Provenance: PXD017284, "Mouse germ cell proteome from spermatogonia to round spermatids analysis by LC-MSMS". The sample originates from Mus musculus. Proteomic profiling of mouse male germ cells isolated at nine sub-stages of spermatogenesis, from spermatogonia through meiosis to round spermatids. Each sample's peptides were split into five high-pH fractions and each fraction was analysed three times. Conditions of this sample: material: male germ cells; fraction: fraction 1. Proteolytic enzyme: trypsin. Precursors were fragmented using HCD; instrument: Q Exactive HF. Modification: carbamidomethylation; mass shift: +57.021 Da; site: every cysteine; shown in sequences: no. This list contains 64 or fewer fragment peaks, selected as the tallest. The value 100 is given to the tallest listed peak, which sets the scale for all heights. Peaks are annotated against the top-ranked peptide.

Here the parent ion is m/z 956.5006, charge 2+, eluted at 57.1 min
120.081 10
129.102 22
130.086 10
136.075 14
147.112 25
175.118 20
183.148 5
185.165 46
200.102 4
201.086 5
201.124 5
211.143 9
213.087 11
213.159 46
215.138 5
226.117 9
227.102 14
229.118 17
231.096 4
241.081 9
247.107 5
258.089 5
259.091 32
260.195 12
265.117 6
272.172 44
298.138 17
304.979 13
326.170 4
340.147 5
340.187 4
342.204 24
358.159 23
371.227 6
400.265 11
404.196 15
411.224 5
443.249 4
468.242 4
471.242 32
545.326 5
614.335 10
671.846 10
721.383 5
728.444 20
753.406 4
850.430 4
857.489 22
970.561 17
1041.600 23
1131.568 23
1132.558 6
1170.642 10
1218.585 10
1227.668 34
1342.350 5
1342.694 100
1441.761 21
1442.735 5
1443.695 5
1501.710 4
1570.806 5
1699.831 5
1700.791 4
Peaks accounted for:
| m/z | ion |
|---|---|
| 175.12 | y1 |
| 185.17 | a2 |
| 201.09 | EA internal |
| 201.12 | VE-CO internal |
| 213.16 | b2 |
| 229.12 | VE internal |
| 231.10 | EE-CO internal |
| 241.08 | EE-H2O internal |
| 259.09 | EE internal |
| 272.17 | y2 |
| 340.15 | VEE-H2O internal |
| 342.20 | b3 |
| 358.16 | VEE internal |
| 400.27 | y3 |
| 443.25 | a4 |
| 471.24 | b4 |
| 614.34 | y11++ |
| 671.85 | y12++ |
| 721.38 | y13++ |
| 728.44 | y6 |
| 850.43 | y15++ |
| 857.49 | y7 |
| 970.56 | y8 |
| 1041.60 | y9 |
| 1170.64 | y10 |
| 1227.67 | y11 |
| 1342.69 | y12 |
| 1441.76 | y13 |
| 1570.81 | y14 |
| 1699.83 | y15 |
Interpretation: LVEEVN(deam)GEALESQLKPR [0.99]
Theoretical neutral mass: 1910.9949 Da; Matched intensity: 67%; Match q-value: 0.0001; Protein match: Exonuclease 3'-5' domain-containing protein 2 (Exd2, Q8VEG4); Location: 329-345; Species: Mus musculus; Observed mass: 1910.987 Da; Residues the ladder does not order: L1-V2, S12-L14